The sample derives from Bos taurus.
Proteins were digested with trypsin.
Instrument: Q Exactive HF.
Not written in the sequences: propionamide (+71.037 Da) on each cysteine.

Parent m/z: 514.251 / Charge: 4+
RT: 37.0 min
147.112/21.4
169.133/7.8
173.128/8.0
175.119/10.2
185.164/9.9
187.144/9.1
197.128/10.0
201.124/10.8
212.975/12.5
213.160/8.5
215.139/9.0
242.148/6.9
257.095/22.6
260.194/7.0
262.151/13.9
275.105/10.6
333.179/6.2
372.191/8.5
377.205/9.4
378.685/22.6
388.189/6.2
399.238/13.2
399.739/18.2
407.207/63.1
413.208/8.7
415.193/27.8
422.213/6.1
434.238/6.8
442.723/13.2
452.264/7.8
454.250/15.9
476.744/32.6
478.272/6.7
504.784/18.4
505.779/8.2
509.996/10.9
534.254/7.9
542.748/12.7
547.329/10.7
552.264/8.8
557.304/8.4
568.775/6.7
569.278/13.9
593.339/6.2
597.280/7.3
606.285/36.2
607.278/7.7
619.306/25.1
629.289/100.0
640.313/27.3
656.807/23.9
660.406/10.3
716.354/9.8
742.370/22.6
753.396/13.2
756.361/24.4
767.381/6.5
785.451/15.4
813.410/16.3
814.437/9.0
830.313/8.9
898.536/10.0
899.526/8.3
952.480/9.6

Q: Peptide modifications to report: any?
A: Negative.

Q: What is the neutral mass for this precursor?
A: 2052.975 Da, found by subtracting 1.00728 from the m/z and multiplying the difference by 4.

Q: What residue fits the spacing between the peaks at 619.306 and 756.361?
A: Observed difference: 137.055. Matching residue: histidine (H). Residue mass: 137.059.

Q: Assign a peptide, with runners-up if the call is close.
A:
- REEVDLTGSDPVHANTGEK	very high, 99%

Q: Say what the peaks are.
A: y(1) 147.112, y(3) 333.179, y(6) 619.306, y(7) 756.361, y(7)++ 378.685, y(9) 952.480, y(9)++ 476.744, y(10)++ 534.254, y(12)++ 606.285, y(13)++ 656.807, b(3) 415.193, b(5) 629.289, b(6) 742.370, b(7)++ 422.213, y(11)-H2O++ 568.775, y(12)-H2O++ 597.280, b(7)-H2O++ 413.208, b(10)-H2O++ 542.748, p-NH3++++ 509.996, int. PV-CO 169.133, int. LT-CO 187.144, int. PV 197.128, int. LT 215.139
Likely co-fragmented peptide: AGTHILCIK (2+, m/z 513.79): y(2) 260.194, y(4) 547.329, b(6) 593.339, y(5) 660.406, b(7) 767.381